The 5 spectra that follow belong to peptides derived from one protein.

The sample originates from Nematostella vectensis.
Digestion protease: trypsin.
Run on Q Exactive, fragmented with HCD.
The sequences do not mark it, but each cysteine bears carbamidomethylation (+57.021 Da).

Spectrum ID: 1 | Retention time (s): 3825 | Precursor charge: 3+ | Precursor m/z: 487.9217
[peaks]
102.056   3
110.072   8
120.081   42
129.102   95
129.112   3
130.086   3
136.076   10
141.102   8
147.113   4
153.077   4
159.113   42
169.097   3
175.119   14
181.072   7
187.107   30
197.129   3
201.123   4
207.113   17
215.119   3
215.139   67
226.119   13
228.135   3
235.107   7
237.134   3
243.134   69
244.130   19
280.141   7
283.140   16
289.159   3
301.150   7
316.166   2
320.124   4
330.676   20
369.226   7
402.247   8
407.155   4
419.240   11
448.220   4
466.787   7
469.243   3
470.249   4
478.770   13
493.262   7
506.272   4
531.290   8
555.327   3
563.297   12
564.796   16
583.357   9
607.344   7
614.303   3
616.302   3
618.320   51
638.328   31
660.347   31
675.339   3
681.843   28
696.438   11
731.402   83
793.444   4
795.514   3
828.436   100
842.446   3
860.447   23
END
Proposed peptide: VSFGDKPAPGSPFR [99%]
Explained peaks: y8 (828.44) | imm. F (120.08) | a2 (159.11) | y6 (660.35) | y12(2+) (638.33) | b2 (187.11) | y13(2+) (681.84) | y6(2+) (330.68) | y11(2+) (564.80) | y1 (175.12) | internal APG (226.12) | y9(2+) (478.77) | y5 (563.30) | y3 (419.24) | internal GDK (301.15) | internal FGD (320.12) | y4 (506.27) | internal SFGD (407.16) | internal FGDK (448.22) | b2-H2O (169.10) | imm. R (129.11) | b3-H2O (316.17)
Likely also present: IEISELNR, 2+, precursor 487.27. Ions: b2 (243.13) | y2 (289.16) | y3 (402.25) | y4 (531.29) | y5 (618.32) | y6 (731.40) | y7 (860.45)

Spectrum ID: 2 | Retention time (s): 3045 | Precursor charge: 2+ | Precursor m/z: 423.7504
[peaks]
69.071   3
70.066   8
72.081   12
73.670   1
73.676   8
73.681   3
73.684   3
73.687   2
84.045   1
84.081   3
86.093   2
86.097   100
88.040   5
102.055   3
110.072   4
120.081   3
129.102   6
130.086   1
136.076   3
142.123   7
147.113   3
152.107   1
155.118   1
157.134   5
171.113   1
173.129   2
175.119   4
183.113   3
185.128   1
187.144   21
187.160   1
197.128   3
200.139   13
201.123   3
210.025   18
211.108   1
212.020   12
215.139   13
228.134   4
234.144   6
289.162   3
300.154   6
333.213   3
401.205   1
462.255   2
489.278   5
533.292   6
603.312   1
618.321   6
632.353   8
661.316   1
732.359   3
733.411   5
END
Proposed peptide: ITVAEVSK [99%]
Explained peaks: imm. L/I (86.10) | a2 (187.14) | b2 (215.14) | imm. V (72.08) | y5 (533.29) | y2 (234.14) | internal VAE (300.15) | y1-H2O (129.10) | y7 (733.41) | imm. K-NH3 (84.08) | internal TV-H2O (183.11) | y3 (333.21) | b2-H2O (197.13) | internal TV (201.12) | y1 (147.11) | imm. E (102.06) | y4 (462.26) | internal TV-CO (173.13) | y1-NH3 (130.09) | internal TVAE (401.21) | internal VA (171.11) | imm. E-H2O (84.05)

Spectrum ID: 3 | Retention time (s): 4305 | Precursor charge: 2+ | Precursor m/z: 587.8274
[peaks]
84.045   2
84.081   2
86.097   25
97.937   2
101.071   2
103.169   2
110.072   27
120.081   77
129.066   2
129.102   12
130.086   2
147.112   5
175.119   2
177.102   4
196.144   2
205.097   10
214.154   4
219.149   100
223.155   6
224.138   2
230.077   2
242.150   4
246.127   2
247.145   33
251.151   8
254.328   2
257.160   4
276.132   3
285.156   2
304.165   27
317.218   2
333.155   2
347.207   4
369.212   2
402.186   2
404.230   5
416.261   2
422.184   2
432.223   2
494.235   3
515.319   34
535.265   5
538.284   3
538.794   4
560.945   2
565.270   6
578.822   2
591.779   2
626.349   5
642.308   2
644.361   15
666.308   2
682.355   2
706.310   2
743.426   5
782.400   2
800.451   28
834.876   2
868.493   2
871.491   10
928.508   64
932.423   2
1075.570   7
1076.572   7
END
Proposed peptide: VFGAGVEPTGLK [99%]
Explained peaks: a2 (219.15) | imm. F (120.08) | y10 (928.51) | y5 (515.32) | b2 (247.15) | y8 (800.45) | b3 (304.17) | imm. L/I (86.10) | y6 (644.36) | y1-H2O (129.10) | y9 (871.49) | internal FG (205.10) | y11+i (1076.57) | y11 (1075.57) | y6-H2O (626.35) | a5 (404.23) | y7 (743.43) | y1 (147.11) | internal FG-CO (177.10) | internal FGA (276.13) | imm. E-H2O (84.05) | imm. K-NH3 (84.08) | internal PTGL (369.21) | internal GAGV (285.16) | internal FGAG (333.16) | y3 (317.22) | y1-NH3 (130.09) | internal GA-CO (101.07) | internal GA (129.07) | b5 (432.22) | p-H2O(2+) (578.82)

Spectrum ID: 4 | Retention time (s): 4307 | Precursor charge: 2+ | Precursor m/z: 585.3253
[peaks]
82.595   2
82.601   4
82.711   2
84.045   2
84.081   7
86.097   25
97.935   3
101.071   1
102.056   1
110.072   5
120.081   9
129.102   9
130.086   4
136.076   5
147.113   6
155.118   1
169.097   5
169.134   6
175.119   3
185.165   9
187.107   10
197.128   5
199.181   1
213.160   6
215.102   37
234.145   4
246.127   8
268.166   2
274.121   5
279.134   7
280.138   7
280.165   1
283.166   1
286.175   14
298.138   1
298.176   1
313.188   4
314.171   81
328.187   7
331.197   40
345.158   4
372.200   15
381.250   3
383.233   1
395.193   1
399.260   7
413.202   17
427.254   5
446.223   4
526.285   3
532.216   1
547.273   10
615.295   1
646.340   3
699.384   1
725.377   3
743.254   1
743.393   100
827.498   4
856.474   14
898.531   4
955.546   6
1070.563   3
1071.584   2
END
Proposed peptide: VDVLPVTDPSK [99%]
Explained peaks: y7 (743.39) | b3 (314.17) | y3 (331.20) | b2 (215.10) | imm. L/I (86.10) | internal PVTD (413.20) | y7(2+) (372.20) | y8 (856.47) | a3 (286.18) | y5 (547.27) | a2 (187.11) | y1-H2O (129.10) | internal VL-CO (185.17) | internal DVL (328.19) | imm. K-NH3 (84.08) | a4 (399.26) | y1 (147.11) | internal VL (213.16) | y9 (955.55) | internal PV-CO (169.13) | internal PV (197.13) | b4 (427.25) | y4 (446.22) | y3-H2O (313.19) | y2 (234.15) | y1-NH3 (130.09) | y7-H2O (725.38) | y6 (646.34) | y10 (1070.56) | internal PVT (298.18) | internal PVT-H2O (280.17)

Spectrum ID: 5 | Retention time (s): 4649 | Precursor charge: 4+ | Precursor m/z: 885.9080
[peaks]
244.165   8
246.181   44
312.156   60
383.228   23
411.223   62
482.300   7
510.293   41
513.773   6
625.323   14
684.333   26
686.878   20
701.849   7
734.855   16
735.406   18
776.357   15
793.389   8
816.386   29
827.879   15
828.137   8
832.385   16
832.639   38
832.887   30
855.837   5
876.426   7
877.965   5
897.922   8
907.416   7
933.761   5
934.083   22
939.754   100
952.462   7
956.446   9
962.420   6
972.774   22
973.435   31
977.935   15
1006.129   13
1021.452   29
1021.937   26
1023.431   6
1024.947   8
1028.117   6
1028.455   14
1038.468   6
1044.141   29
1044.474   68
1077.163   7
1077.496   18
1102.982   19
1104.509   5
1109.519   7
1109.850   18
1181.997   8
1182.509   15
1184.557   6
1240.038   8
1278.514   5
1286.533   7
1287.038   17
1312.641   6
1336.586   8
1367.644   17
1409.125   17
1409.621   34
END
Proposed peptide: DVPVDVVPNKDGTYSCYYTPEDEGRHSVDVK [95%]
Explained peaks: y24(3+) (939.75) | y27(3+)+i (1044.47) | b4 (411.22) | b3 (312.16) | y2 (246.18) | internal PVDVV (510.29) | y29(4+)+i (832.64) | y24(2+)+i (1409.62) | y29(4+)+2i (832.89) | y17(2+) (1021.45) | y27(3+) (1044.14) | y14(2+) (816.39) | y12(2+) (684.33) | a4 (383.23) | y25(3+) (972.77) | y18(2+) (1102.98) | y29(3+)+i (1109.85) | y28(3+)+i (1077.50) | y24(2+) (1409.13) | y12 (1367.64) | y29(4+) (832.39) | y13(2+) (734.86) | y16(2+) (977.94) | b6 (625.32) | b18-NH3(2+) (1028.46) | y15(2+) (897.92) | y28(3+) (1077.16) | y29(3+) (1109.52) | y9(2+) (513.77)

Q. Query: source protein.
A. Calponin-homology (CH) domain-containing protein (NEMVEDRAFT_v1g239614, A7RNL3).